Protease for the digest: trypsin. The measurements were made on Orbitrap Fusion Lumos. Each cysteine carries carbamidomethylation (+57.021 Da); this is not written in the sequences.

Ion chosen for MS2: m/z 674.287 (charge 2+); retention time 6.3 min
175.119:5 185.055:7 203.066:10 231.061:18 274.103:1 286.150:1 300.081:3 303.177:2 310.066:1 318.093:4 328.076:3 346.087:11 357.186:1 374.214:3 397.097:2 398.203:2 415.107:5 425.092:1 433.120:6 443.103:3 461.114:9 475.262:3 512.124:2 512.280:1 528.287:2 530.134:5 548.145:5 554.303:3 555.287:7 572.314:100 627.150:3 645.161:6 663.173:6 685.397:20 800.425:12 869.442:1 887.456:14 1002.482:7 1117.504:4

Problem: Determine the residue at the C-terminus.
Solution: It is arginine (R).

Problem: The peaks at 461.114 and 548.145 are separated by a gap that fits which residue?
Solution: Gap of 87.031 observed, consistent with residue mass 87.032 for serine (S).

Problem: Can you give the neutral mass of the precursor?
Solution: Multiplying (m/z − 1.00728) by 2 gives a neutral mass of 1346.559 Da.

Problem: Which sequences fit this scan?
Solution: DDDDSDIPTAQR [almost certain, 99%]

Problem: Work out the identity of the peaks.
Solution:
y5+: 572.314
y6+: 685.397
b2+: 231.061
y8+: 887.456
y7+: 800.425
b3+: 346.087
a2+: 203.066
b4+: 461.114
y9+: 1002.482
y5-NH3+: 555.287
b6-H2O+: 645.161
a4+: 433.120
b6+: 663.173
y1+: 175.119
b5+: 548.145
b5-H2O+: 530.134
y10+: 1117.504
a3+: 318.093
y5-H2O+: 554.303
y3+: 374.214
y4+: 475.262
b4-H2O+: 443.103
b3-H2O+: 328.076
y2+: 303.177
internal-PTAQ: 398.203
y2-NH3+: 286.150
y3-NH3+: 357.186
y8-H2O+: 869.442

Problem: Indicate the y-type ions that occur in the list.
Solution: y1, y2, y3, y4, y5, y6, y7, y8, y9 and y10.